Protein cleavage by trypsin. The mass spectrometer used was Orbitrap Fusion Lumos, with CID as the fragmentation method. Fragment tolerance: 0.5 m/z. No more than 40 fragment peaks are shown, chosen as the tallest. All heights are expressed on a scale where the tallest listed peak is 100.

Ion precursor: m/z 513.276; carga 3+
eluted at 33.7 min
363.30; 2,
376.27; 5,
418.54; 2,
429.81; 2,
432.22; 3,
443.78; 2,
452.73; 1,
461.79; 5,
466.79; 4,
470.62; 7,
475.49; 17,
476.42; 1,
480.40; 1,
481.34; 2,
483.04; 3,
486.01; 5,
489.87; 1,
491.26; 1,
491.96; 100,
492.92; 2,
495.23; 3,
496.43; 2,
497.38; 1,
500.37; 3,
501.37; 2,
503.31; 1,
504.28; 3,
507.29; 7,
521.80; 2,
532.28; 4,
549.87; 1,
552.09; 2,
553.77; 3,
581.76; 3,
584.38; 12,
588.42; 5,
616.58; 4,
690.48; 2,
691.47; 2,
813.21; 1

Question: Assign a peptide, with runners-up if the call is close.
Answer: [+229.1629]-SDM[+15.9949]M[+15.9949]SHLVK[+229.1629]
P(correct): 99%

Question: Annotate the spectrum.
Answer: [(376.27, "y1"), (432.22, "b2"), (475.49, "y2"), (476.42, "y2 13C"), (532.28, "b7++"), (553.77, "y7++"), (581.76, "b8++"), (588.42, "y3")]